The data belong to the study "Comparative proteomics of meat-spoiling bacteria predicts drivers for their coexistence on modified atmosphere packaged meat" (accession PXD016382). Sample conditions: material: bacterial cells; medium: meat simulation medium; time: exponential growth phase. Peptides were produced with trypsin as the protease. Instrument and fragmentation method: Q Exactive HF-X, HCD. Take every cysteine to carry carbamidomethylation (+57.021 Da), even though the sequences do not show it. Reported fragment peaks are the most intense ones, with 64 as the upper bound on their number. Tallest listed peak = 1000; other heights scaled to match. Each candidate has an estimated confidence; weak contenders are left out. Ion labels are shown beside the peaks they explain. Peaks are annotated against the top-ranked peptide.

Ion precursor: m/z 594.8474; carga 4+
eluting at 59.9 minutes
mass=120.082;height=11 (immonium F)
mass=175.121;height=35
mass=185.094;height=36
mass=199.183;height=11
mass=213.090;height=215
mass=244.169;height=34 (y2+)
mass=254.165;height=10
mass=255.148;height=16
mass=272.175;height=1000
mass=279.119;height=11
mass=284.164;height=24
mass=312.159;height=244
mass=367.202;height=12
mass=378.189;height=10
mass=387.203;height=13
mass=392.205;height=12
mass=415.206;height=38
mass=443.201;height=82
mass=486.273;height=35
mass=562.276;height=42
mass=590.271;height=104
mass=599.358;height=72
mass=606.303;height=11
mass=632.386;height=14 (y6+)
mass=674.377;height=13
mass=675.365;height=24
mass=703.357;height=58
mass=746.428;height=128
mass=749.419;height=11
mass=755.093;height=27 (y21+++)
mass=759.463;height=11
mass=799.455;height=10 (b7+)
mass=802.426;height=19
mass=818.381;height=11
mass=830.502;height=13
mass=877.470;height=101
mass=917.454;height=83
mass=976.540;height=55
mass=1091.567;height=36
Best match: IGIDRPFPGQTVINHVLGAFPK, possible
Neutral mass: 2375.360 Da